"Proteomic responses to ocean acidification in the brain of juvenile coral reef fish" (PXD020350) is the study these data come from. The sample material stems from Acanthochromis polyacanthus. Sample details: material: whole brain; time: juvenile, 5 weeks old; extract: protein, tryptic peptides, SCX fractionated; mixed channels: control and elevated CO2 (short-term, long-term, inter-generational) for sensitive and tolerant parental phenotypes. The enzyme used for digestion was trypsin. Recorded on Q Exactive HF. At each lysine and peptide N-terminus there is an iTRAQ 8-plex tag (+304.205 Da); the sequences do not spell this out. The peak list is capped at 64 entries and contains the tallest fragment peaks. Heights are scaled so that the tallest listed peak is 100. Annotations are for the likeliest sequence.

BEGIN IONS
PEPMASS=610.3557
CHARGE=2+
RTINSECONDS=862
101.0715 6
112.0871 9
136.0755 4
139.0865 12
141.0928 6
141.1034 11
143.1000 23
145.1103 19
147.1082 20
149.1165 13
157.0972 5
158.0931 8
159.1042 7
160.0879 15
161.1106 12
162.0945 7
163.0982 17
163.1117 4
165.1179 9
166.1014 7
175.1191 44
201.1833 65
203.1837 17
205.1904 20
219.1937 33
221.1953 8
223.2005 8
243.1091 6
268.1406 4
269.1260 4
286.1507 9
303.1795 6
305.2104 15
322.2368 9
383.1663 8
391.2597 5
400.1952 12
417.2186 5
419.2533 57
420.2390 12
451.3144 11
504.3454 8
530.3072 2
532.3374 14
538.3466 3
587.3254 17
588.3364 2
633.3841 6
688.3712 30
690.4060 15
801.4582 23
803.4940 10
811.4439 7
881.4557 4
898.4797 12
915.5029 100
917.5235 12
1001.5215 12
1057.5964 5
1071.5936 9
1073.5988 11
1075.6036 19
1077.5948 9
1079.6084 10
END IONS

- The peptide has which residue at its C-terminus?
  R = arginine.

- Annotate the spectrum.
  175.1191 y(1) +R, 303.1795 y(2) +Q, 417.2186 y(3) +N, 530.3072 y(4) +L, 587.3254 y(5) +G, 688.3712 y(6) +T, 801.4582 y(7) +L, 419.2533 b(1) +N, 532.3374 b(2) +L, 633.3841 b(3) +T, 690.4060 b(4) +G, 803.4940 b(5) +L, 917.5235 b(6) +N, 158.0931 y(1)-NH3, 286.1507 y(2)-NH3, 400.1952 y(3)-NH3, 391.2597 a(1), 504.3454 a(2), 101.0715 immonium Q, 112.0871 immonium R-NH3, 305.2104 cleaved tag

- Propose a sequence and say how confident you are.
  NLTGLNQR
Conf.: 99%
Other candidates: none found

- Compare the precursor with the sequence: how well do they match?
  From the calculated m/z, 610.3566, an error of -1.5 ppm follows.